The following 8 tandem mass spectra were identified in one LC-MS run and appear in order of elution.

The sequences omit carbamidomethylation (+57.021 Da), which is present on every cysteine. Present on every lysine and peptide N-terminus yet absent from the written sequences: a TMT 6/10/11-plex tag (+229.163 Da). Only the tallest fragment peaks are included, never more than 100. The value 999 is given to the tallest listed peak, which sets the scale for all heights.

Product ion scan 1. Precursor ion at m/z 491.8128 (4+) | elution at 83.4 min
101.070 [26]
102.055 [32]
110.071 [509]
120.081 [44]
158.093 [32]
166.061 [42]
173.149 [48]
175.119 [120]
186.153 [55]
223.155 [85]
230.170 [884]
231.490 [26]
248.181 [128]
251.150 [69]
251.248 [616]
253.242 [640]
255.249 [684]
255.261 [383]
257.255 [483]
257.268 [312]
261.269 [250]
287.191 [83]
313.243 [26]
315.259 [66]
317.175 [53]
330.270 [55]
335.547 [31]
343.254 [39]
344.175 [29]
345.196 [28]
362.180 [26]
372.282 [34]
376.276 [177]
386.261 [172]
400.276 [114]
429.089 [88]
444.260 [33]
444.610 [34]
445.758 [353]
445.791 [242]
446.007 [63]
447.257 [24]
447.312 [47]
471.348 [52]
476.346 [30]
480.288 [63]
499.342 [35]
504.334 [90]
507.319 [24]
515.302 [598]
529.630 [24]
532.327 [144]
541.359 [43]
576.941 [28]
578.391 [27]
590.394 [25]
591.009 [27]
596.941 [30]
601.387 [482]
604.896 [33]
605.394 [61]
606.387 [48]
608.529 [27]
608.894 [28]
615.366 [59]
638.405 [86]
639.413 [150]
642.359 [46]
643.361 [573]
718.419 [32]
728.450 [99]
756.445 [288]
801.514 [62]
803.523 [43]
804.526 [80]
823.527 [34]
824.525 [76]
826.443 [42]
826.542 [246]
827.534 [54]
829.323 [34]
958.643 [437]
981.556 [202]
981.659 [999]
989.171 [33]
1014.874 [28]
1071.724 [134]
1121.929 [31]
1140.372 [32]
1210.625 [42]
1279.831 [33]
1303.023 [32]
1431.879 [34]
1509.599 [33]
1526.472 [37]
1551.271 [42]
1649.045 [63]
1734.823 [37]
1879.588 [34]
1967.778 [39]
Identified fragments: 230.17 is tag ion; 515.30 is b3+; 643.36 is b4+; 110.07 is imm(H); 601.39 is y4+; 958.64 is y5+; 756.45 is b5+; 376.28 is y1+; 1071.72 is y6+; 400.28 is b2+; 728.45 is a5+; 504.33 is y3+; 287.19 is b1+; 615.37 is a4+; 447.31 is y2+; 372.28 is a2+; 604.90 is y7++; 101.07 is imm(Q); 447.26 is b6++
Potential peptides:
1. GIDQIHIKPGAK	99%
Intensity explained: 35%; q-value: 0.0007; From protein: rRNA 2'-O-methyltransferase fibrillarin (A0A3Q2D3R7); Position in protein: 145-156; Peptide ends: one end was not made by the enzyme

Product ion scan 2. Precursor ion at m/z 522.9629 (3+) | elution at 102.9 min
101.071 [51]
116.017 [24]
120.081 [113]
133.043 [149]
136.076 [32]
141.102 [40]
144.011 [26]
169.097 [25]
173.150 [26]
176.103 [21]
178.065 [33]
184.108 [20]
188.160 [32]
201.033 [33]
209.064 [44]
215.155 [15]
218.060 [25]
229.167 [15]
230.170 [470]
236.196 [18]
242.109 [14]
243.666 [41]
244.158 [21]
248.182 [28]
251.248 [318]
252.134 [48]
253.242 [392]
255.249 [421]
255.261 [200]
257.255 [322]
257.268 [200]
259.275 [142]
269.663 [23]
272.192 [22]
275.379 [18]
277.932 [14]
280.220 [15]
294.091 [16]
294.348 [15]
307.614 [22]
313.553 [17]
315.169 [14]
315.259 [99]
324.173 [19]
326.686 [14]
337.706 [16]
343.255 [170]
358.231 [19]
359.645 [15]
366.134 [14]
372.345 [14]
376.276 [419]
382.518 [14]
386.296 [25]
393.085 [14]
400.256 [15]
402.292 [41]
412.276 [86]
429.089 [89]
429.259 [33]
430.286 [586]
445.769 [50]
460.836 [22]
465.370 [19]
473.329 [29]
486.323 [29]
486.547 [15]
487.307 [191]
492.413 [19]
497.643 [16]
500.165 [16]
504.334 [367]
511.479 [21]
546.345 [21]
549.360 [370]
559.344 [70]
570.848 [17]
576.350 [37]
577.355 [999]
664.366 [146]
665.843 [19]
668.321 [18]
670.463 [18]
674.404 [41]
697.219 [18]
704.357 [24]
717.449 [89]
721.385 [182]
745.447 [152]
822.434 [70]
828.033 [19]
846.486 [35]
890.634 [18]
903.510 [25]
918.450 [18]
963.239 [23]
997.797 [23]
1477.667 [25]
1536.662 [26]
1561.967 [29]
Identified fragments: 577.36 is b3+; 430.29 is b2+; 230.17 is tag ion; 376.28 is y1+; 549.36 is a3+; 504.33 is y2+; 487.31 is y2-NH3+; 721.39 is y4+; 343.26 is b1+; 745.45 is b5+; 133.04 is imm(C(cam)); 664.37 is y3+; 120.08 is imm(F); 315.26 is a1+; 717.45 is a5+; 412.28 is b2-H2O+; 822.43 is y5+; 559.34 is b3-H2O+; 101.07 is imm(Q); 674.40 is b4+; 402.29 is a2+; 141.10 is PA-CO internal; 846.49 is b6+; 486.32 is y2-H2O+; 903.51 is b7+; 218.06 is GC internal; 169.10 is PA internal; 704.36 is y4-NH3+; 244.16 is y2-NH3++; 324.17 is y3-NH3++
Potential peptides:
1. ISFPATGCQK	99%
Intensity explained: 60%; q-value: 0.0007; From protein: 40S ribosomal protein S6 (A0A3Q2FT16); Position in protein: 5-14; Peptide ends: one end was not made by the enzyme

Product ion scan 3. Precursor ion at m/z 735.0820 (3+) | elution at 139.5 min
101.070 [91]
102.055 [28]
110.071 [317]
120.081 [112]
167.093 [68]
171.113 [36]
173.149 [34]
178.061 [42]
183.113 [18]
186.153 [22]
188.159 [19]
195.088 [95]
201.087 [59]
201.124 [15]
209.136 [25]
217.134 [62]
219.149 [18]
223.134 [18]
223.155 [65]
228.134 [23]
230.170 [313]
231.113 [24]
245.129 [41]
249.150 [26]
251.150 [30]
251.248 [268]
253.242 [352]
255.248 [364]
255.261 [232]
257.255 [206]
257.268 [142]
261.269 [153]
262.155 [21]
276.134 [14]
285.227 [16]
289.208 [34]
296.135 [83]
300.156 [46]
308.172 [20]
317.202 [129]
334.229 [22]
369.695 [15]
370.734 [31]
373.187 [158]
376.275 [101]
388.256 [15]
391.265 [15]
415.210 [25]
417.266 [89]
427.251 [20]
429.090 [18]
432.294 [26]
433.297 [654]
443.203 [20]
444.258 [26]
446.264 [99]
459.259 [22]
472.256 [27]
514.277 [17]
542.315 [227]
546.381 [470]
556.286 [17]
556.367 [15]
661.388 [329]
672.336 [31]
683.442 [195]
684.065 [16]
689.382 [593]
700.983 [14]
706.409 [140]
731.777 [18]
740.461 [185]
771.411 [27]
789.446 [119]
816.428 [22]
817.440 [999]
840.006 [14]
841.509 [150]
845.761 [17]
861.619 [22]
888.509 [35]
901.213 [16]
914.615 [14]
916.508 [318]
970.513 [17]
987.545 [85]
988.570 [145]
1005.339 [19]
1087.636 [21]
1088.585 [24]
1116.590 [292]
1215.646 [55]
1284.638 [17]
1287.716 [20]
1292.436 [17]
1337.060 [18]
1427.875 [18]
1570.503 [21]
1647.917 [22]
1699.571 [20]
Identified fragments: 817.44 is b5+; 433.30 is y2+; 689.38 is b4+; 546.38 is y3+; 661.39 is a4+; 916.51 is b6+; 110.07 is imm(H); 230.17 is tag ion; 1116.59 is b8+; 542.32 is b3+; 683.44 is y4+; 740.46 is y5+; 373.19 is QPF internal; 841.51 is y6+; 988.57 is y7+; 317.20 is b1+; 789.45 is a5+; 120.08 is imm(F); 376.28 is y1+; 195.09 is GH internal; 101.07 is imm(Q); 417.27 is a2+; 987.55 is b7+; 296.14 is TGH internal; 167.09 is GH-CO internal; 223.16 is HL-CO internal; 217.13 is PF-CO internal; 201.09 is AE internal; 1215.65 is b9+; 300.16 is VAE internal; 245.13 is PF internal; 171.11 is VA internal; 888.51 is a6+; 289.21 is a1+; 370.73 is y5++; 672.34 is PFQVAE internal; 251.15 is HL internal; 102.06 is imm(E); 472.26 is PFQV internal; 228.13 is QV internal; 1087.64 is y8+; 443.20 is FTGH internal; 308.17 is GHL internal; 1287.72 is y10+; 427.25 is b2-H2O+; 970.51 is b7-NH3+; 276.13 is FQ internal
Potential peptides:
1. SQPFQVAEVFTGHLGK	99%
Intensity explained: 71%; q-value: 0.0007; From protein: ATP synthase subunit beta (A0A3Q2CPA7); Position in protein: 455-470; Peptide ends: one end was not made by the enzyme

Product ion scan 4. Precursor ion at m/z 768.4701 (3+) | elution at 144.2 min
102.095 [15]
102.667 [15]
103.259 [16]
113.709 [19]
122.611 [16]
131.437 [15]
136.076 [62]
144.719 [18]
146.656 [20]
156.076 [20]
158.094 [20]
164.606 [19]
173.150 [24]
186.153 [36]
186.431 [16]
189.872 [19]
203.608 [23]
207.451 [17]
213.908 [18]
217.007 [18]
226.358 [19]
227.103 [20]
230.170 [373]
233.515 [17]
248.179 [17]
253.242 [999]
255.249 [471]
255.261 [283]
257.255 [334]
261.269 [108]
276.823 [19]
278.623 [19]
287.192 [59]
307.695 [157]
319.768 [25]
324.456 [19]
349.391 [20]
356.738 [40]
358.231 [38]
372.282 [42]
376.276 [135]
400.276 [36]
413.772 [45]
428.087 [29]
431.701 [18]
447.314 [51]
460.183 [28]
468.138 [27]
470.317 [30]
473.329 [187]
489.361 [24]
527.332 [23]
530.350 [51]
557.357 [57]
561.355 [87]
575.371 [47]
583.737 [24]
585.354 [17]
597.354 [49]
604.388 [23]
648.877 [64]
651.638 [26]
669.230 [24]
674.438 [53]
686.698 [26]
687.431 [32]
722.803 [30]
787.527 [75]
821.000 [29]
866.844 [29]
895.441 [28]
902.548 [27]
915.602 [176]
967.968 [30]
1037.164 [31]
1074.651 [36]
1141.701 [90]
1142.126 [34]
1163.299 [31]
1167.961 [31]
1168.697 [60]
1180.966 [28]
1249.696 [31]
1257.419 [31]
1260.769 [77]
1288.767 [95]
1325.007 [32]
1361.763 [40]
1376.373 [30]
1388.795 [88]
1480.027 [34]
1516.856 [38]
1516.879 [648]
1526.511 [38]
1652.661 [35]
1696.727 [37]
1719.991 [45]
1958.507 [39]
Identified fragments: 1516.88 is b10+; 230.17 is tag ion; 915.60 is b5+; 376.28 is y1+; 1288.77 is b8+; 1141.70 is b7+; 1388.80 is y10+; 561.36 is y3+; 1260.77 is a8+; 787.53 is y5+; 287.19 is b1+; 674.44 is y4+; 447.31 is y2+; 358.23 is b2+; 902.55 is y6+
Potential peptides:
1. GASLKPEFIDIINAK	99%
Intensity explained: 30%; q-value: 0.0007; From protein: Triosephosphate isomerase (A0A3Q2DJX4); Position in protein: 232-246; Peptide ends: one end was not made by the enzyme

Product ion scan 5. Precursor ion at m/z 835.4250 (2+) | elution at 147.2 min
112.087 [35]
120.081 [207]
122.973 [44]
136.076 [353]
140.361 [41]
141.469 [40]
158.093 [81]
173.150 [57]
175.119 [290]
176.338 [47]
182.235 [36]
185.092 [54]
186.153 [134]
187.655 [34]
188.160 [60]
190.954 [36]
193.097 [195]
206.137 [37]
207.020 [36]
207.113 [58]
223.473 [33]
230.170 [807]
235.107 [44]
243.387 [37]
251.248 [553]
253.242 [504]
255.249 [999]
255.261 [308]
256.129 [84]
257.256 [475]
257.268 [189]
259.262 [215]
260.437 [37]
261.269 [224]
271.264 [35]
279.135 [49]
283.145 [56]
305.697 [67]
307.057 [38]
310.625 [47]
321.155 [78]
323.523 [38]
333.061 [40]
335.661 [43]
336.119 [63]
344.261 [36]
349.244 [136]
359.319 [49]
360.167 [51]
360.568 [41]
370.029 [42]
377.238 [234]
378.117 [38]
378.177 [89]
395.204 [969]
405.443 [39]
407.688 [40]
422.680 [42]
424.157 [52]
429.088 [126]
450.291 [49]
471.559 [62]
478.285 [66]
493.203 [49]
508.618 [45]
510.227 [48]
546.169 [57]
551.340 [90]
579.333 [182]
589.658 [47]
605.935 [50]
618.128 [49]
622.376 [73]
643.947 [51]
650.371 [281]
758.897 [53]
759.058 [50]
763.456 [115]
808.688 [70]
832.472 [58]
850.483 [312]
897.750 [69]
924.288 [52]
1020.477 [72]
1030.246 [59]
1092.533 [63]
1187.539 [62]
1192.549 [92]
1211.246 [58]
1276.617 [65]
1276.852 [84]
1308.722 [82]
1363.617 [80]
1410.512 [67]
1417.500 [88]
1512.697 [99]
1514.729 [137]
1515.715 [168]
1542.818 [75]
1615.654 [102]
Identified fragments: 395.20 is y3+; 230.17 is tag ion; 136.08 is imm(Y); 850.48 is b6+; 175.12 is y1+; 650.37 is b4+; 377.24 is b1+; 120.08 is imm(F); 579.33 is b3+; 349.24 is a1+; 763.46 is b5+; 1192.55 is y10+; 551.34 is a3+; 378.18 is y3-NH3+; 158.09 is y1-NH3+; 321.16 is y2-NH3+; 622.38 is a4+; 1020.48 is y8+; 478.29 is b2+; 336.12 is YDG internal; 832.47 is b6-H2O+; 493.20 is y4-NH3+; 450.29 is a2+; 510.23 is y4+; 112.09 is imm(R-NH3)
Potential peptides:
1. FTTALSFYDGYR	99%
Intensity explained: 39%; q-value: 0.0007; From protein: 6-phosphogluconate dehydrogenase, decarboxylating (A0A3Q2FZD7); Position in protein: 423-434; Peptide ends: one end was not made by the enzyme

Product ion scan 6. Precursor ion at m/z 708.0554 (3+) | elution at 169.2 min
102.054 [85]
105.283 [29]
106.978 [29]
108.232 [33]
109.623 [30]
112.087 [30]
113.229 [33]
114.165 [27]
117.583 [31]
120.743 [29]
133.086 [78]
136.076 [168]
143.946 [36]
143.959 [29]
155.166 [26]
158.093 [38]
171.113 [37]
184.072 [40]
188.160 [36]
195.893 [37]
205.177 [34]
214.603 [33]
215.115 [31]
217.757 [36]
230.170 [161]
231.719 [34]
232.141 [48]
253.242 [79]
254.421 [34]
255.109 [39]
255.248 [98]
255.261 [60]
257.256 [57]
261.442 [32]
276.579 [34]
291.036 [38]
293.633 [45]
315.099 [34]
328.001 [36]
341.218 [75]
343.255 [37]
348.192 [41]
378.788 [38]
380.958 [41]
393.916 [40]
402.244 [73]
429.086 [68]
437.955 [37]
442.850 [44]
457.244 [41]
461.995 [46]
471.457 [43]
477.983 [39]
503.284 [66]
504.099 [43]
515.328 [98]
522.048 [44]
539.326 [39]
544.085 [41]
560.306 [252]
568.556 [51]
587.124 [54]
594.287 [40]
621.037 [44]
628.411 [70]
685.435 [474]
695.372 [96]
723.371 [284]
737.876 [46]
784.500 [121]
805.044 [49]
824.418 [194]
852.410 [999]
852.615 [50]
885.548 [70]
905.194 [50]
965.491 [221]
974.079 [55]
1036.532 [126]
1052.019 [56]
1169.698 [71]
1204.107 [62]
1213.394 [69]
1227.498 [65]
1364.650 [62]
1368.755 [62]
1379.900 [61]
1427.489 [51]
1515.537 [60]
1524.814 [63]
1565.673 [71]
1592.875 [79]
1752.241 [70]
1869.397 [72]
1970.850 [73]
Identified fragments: 852.41 is b5+; 685.44 is y7+; 723.37 is b4+; 560.31 is b3+; 965.49 is b6+; 824.42 is a5+; 136.08 is imm(Y); 230.17 is tag ion; 1036.53 is b7+; 784.50 is y8+; 515.33 is y5+; 695.37 is a4+; 102.05 is imm(E); 341.22 is GILG internal; 402.24 is y4+; 628.41 is y6+; 885.55 is y9+; 503.28 is b2+; 232.14 is y2+; 158.09 is y1-NH3+; 171.11 is GI internal; 343.26 is b1+; 215.12 is y2-NH3+; 112.09 is imm(R-NH3)
Potential peptides:
1. LCGYELANSTVGILGLGR	99%
Intensity explained: 53%; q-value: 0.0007; From protein: Glyoxylate reductase/hydroxypyruvate reductase (A0A3Q2GP95); Position in protein: 176-193; Peptide ends: one end was not made by the enzyme

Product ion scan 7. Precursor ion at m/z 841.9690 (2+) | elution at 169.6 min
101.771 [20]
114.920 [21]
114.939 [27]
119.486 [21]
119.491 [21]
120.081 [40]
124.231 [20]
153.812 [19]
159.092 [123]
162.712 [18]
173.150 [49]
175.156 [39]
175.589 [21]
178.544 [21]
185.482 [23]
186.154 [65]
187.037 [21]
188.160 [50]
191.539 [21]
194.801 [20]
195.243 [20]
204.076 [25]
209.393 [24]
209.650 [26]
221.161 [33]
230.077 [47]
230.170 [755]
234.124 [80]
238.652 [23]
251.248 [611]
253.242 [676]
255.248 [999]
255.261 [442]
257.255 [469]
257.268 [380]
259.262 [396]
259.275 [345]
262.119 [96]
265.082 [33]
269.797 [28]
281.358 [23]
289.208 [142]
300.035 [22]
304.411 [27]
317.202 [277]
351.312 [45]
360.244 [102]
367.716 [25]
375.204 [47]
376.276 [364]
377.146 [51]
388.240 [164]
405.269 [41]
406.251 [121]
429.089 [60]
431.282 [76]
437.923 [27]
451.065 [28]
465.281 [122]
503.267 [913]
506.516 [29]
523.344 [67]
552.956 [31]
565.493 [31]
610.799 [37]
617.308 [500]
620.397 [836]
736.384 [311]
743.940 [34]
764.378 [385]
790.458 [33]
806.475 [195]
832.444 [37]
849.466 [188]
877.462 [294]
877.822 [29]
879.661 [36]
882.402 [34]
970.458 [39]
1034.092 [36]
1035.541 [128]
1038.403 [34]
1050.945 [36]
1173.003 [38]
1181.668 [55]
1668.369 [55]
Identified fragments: 503.27 is b3+; 620.40 is y3+; 230.17 is tag ion; 617.31 is b4+; 764.38 is b5+; 376.28 is y1+; 736.38 is a5+; 877.46 is b6+; 317.20 is b1+; 806.48 is y4+; 849.47 is a6+; 388.24 is b2+; 289.21 is a1+; 159.09 is imm(W); 360.24 is a2+; 523.34 is y2+; 377.15 is N[+0.9840]NF internal; 375.20 is NFL internal; 120.08 is imm(F)
Potential peptides:
1. SAN[+0.9840]NFLWPFK	95%
Intensity explained: 47%; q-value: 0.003; From protein: Large ribosomal subunit protein uL30 (A0A3Q2CRE4); Position in protein: 200-209

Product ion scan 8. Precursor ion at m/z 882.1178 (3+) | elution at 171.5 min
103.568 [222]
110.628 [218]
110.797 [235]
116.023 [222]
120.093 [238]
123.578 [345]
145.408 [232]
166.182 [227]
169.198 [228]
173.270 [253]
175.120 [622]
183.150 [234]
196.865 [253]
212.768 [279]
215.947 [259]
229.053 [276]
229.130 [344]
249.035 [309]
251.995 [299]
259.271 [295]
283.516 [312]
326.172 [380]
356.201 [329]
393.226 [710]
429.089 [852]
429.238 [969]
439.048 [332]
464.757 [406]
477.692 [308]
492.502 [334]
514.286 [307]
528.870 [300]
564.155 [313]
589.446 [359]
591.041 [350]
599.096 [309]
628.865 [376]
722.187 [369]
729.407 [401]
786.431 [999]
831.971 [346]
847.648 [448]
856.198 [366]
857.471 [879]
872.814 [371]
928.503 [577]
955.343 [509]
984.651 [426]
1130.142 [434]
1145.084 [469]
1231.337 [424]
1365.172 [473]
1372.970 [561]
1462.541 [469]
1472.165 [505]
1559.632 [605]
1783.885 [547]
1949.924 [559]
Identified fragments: 786.43 is b7+; 857.47 is b8+; 393.23 is y3+; 175.12 is y1+; 928.50 is b9+; 729.41 is b6+; 229.13 is y2-NH3+
Potential peptides:
1. GNLASGGAAGATSLCFVYPLDFAR	90%
Intensity explained: 19%; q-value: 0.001; Peptide ends: one end was not made by the enzyme

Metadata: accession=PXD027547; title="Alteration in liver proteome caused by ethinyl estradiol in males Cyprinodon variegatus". In terms of species, the sample is from Cyprinodon variegatus. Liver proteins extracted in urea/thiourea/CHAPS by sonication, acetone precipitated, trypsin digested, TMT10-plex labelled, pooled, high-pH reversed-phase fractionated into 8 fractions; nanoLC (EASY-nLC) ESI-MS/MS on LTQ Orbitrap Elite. The sample: run type: fraction series; material: liver; sex: male; TMT mix: 5 ethinyl estradiol 100 ng/L pools and 5 solvent control (DMSO) pools; time: 7 days exposure. The peptides result from digestion with trypsin. Instrument for these spectra: LTQ Orbitrap Elite.